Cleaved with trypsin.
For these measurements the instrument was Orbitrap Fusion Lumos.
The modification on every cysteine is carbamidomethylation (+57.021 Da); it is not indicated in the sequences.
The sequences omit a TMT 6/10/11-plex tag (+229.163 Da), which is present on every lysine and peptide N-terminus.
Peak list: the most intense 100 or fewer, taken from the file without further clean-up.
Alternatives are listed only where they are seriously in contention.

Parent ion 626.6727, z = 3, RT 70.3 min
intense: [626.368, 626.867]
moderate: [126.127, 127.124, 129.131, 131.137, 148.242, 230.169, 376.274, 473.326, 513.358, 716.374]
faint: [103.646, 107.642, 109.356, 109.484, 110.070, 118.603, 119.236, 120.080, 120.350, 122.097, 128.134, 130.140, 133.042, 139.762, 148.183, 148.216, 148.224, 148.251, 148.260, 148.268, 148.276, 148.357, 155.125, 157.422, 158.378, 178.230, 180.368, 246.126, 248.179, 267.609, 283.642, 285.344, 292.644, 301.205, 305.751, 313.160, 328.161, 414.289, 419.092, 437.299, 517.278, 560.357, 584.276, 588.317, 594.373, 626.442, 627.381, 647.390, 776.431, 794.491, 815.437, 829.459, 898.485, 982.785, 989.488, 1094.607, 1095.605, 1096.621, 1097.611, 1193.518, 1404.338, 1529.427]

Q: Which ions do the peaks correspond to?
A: 376.274 y(1), 473.326 y(2), 560.357 y(3), 647.390 y(4), 776.431 y(5), 301.205 b(1), 517.278 b(3), 588.317 b(4), 716.374 b(5), 829.459 b(6), 989.488 b(7), 133.042 imm. C(cam), 230.169 tag ion, 126.127 reporter ion, 127.124 reporter ion, 128.134 reporter ion, 129.131 reporter ion, 130.140 reporter ion, 131.137 reporter ion

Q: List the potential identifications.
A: ATDAQLCLESSPK
Reliability: secure, 99%
Alternatives: none